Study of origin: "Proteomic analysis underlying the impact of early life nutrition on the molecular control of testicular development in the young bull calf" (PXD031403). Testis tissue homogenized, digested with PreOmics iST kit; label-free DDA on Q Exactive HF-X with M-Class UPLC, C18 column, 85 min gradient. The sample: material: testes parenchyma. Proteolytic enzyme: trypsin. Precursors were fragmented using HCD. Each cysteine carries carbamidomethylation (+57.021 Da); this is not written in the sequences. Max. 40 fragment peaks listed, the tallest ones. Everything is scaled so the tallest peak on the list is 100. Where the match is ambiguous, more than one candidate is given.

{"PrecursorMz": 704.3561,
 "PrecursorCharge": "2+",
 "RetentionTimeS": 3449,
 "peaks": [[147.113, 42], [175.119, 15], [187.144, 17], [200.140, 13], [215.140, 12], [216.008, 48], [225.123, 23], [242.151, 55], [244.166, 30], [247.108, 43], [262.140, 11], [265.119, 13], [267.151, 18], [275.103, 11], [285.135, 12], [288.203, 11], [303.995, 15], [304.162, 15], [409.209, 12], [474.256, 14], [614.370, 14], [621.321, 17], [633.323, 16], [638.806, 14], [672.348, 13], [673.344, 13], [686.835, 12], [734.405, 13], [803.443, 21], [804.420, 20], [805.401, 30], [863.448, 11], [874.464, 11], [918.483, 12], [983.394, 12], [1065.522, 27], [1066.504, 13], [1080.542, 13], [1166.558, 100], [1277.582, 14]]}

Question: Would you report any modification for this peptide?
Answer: Modifications to report: none.

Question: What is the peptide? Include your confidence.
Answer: LQTSDELFTEPK
Confidence: confident

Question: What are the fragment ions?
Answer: 1166.558: y10, 242.151: b2, 147.113: y1, 244.166: y2, 1065.522: y9, 225.123: b2-NH3, 621.321: y5, 474.256: y4, 638.806: y11-H2O^2, 1277.582: y11-NH3, 734.405: y6, 863.448: y7

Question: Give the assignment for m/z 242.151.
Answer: m/z 242.151 represents b2, namely the first 2 residues (LQ), charge 1+.

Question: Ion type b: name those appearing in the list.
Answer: b2.